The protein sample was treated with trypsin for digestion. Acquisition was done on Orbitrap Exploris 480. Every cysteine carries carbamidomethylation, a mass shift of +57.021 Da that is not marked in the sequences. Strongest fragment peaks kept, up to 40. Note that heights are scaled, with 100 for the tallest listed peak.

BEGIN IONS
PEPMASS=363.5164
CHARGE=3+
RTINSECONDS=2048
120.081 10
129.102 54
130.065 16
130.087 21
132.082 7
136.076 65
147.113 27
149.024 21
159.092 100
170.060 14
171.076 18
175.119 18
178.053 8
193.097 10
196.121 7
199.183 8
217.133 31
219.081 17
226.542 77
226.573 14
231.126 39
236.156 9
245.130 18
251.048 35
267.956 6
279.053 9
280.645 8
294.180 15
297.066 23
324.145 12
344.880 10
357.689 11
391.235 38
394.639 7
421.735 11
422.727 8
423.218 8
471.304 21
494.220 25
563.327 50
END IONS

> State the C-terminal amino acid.
K, that is, lysine.

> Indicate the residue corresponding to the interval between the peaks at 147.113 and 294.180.
Observed 147.067, residue mass 147.068, matched to phenylalanine (F).

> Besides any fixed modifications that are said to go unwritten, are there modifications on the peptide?
Nope.

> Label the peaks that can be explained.
- immonium F, 120.081
- y1-H2O, 129.102
- y1-NH3, 130.087
- y1, 147.113
- immonium W, 159.092
- y3^2+, 196.121
- a2, 219.081
- y4-NH3^2+, 280.645
- y2, 294.180
- y5^2+, 357.689
- y3, 391.235
- y6^2+, 421.735
- b4-H2O, 494.220

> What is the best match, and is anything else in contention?
DMKHWPFK
Assignment confidence: 0.99

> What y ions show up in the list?
y1, y2, y3, y5 and y6.